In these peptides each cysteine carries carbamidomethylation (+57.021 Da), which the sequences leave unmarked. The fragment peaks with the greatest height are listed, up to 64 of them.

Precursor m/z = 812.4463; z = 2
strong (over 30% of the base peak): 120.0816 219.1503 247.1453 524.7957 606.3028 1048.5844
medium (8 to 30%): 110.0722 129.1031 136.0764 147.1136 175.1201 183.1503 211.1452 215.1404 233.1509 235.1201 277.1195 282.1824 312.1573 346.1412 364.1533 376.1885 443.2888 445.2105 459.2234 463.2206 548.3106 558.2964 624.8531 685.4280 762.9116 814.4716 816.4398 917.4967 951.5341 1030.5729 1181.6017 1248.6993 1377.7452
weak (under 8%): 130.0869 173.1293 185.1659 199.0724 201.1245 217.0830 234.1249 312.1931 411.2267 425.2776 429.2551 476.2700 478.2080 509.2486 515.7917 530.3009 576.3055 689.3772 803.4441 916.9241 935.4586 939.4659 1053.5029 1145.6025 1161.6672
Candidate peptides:
1. VFQ[+0.9840]SLPHENKPLTL [confident, 99%]
Mods: deamidation on Q3
Calculated mass: 1622.8668 Da
Matched intensity: 83%
Neutral mass: 1622.878 Da
Residues the ladder does not order: P11-L12, T13-L14
Peak annotations: {"y2": 233.1509, "y4": 443.2888, "y6": 685.4280, "y7": 814.4716, "y8": 951.5341, "y8++": 476.2700, "y9": 1048.5844, "y9++": 524.7957, "y10": 1161.6672, "y11": 1248.6993, "y11++": 624.8531, "y12": 1377.7452, "y12++": 689.3772, "y13++": 762.9116, "b2": 247.1453, "b3": 376.1885, "b4": 463.2206, "b5": 576.3055, "b8": 939.4659, "b9": 1053.5029, "b10": 1181.6017, "y2-H2O": 215.1404, "y4-H2O": 425.2776, "y9-H2O": 1030.5729, "y9-H2O++": 515.7917, "b4-H2O": 445.2105, "b5-H2O": 558.2964, "a2": 219.1503, "a5": 548.3106, "parent-H2O++": 803.4441, "internal SL-CO": 173.1293, "internal LP-CO": 183.1503, "internal Q[+0.9840]S-H2O": 199.0724, "internal SL": 201.1245, "internal LP": 211.1452, "internal Q[+0.9840]S": 217.0830, "internal PH": 235.1201, "internal FQ[+0.9840]": 277.1195, "internal PLT": 312.1931, "internal FQ[+0.9840]S-H2O": 346.1412, "internal FQ[+0.9840]S": 364.1533, "internal PHEN": 478.2080, "internal HENK": 509.2486, "internal PHENK": 606.3028, "imm(H)": 110.0722, "imm(F)": 120.0816}

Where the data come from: Source organism: Homo sapiens. Conditions of this sample: material: saliva; clinical group: healthy; fraction: 5. Note that fragmentation was by HCD.